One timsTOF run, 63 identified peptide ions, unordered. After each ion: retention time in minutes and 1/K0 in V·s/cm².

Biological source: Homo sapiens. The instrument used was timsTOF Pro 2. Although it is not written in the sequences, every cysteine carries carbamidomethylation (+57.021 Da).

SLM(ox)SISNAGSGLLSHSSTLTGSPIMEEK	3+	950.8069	77.7	1.071
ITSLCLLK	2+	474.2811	61.6	0.851
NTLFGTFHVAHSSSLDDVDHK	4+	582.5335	60.0	0.882
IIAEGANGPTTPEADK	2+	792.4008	41.5	1.052
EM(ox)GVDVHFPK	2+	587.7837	48.1	0.935
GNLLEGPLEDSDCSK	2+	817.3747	62.8	1.079
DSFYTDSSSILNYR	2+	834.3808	76.2	1.096
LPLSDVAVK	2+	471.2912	56.0	0.843
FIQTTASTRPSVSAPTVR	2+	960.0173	50.9	1.246
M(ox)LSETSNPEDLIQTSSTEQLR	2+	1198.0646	70.9	1.242
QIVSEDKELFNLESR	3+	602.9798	64.6	0.911
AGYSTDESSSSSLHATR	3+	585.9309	28.6	0.892
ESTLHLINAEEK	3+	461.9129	46.9	0.836
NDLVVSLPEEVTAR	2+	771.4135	75.2	1.049
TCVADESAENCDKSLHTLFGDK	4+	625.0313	58.3	0.926
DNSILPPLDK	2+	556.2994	65.4	0.907
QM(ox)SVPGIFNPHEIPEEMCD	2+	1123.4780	80.1	1.222
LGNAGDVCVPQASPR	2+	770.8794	49.5	1.046
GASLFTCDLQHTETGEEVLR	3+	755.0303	70.0	1.039
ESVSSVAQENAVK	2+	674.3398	38.8	0.992
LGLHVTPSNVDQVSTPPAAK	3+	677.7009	58.6	0.931
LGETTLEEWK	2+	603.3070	60.2	0.930
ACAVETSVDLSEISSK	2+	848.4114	63.0	1.094
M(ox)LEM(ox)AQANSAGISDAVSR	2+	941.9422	49.8	1.151
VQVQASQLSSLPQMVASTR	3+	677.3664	77.4	0.966
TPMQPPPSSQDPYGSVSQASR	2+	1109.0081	53.3	1.243
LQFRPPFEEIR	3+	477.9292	69.3	0.761
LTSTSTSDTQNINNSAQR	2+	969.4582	31.8	1.139
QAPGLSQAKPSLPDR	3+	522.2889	45.3	0.873
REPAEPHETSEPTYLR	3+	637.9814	35.6	0.965
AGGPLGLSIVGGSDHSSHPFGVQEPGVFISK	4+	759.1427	82.5	1.003
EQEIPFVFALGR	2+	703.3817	91.7	0.985
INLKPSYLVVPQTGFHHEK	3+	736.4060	59.6	1.055
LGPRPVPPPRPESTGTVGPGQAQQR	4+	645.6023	43.8	1.031
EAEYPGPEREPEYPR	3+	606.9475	44.3	0.875
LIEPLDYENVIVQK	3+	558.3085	81.4	0.846
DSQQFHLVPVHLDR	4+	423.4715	62.0	0.794
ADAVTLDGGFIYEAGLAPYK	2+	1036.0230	89.8	1.233
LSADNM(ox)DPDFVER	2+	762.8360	52.0	1.030
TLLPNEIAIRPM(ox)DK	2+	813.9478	62.0	1.110
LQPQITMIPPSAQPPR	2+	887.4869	69.5	1.123
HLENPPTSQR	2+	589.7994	30.4	0.922
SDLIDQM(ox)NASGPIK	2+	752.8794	53.1	1.029
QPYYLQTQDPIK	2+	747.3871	59.2	1.042
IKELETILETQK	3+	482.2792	59.7	0.763
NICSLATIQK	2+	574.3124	52.6	0.934
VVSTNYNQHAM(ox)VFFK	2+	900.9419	54.2	1.158
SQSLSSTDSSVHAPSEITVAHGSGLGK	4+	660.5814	53.9	0.979
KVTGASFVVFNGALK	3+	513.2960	67.0	0.866
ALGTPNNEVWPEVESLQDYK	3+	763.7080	83.0	1.010
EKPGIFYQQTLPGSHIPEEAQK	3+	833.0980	59.7	1.038
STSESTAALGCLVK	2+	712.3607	58.3	1.012
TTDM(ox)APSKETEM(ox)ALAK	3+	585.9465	32.9	0.890
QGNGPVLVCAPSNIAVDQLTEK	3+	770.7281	77.8	1.005
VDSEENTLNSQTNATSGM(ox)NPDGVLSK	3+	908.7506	55.5	1.012
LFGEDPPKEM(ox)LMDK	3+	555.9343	57.4	0.846
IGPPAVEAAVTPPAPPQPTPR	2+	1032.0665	69.9	1.204
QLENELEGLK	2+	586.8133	57.8	0.959
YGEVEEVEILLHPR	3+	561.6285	79.5	0.878
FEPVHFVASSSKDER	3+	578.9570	45.1	0.919
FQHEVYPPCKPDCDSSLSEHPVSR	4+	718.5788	45.3	0.983
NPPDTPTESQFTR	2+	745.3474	44.4	1.005
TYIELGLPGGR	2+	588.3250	69.0	0.928